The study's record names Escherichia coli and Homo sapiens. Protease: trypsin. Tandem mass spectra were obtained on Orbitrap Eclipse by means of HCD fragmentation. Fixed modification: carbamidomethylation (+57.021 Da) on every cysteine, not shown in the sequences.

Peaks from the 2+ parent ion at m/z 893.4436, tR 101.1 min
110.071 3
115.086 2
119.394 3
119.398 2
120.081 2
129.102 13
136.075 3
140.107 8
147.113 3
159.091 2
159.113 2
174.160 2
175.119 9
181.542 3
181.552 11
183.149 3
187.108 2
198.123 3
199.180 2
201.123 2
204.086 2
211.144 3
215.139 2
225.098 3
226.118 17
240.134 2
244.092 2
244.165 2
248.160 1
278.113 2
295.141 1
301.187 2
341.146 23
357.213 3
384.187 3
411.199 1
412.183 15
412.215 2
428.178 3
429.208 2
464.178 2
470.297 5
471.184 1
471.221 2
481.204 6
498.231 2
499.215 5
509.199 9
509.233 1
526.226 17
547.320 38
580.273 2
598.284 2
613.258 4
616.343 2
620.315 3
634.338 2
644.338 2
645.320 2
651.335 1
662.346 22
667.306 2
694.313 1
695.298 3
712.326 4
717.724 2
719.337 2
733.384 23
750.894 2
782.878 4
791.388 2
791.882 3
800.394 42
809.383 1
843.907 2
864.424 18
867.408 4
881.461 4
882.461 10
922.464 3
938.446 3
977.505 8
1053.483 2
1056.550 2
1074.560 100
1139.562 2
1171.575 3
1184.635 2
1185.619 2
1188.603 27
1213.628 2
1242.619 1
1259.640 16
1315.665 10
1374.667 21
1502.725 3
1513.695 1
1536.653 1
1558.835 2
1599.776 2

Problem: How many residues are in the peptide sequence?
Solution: Its length is 17 residues.

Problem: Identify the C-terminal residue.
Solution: Arginine, R.

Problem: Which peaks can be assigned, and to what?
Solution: {"y1": 175.119, "y5": 547.320, "y6": 662.346, "y7": 733.384, "y8": 864.424, "y9": 977.505, "y10": 1074.560, "y11": 1188.603, "y12": 1259.640, "y13": 1374.667, "y14": 1502.725, "y15": 1599.776, "y15^2": 800.394, "y16^2": 843.907, "b2": 187.108, "b4": 412.215, "b6": 598.284, "b7": 712.326, "b8": 809.383, "b9": 922.464, "y6-H2O": 644.338, "y6-NH3": 645.320, "y10-H2O": 1056.550, "y11-NH3": 1171.575, "y12-NH3": 1242.619, "y15-H2O^2": 791.388, "y15-NH3^2": 791.882, "b5-H2O": 509.233, "b6-H2O": 580.273, "b7-H2O": 694.313, "b7-NH3": 695.298, "a2": 159.113, "int(PL-CO)": 183.149, "int(PQ-CO)": 198.123, "int(PL)": 211.144, "int(TL)": 215.139, "int(PQ)": 226.118, "int(QD)": 244.092, "int(PQD)": 341.146, "int(PQDA)": 412.183, "int(SPQD)": 428.178, "int(PQDAN)": 526.226}

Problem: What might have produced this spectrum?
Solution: VSPQDANPLMAN(deam)GTLTR (firm, 99%)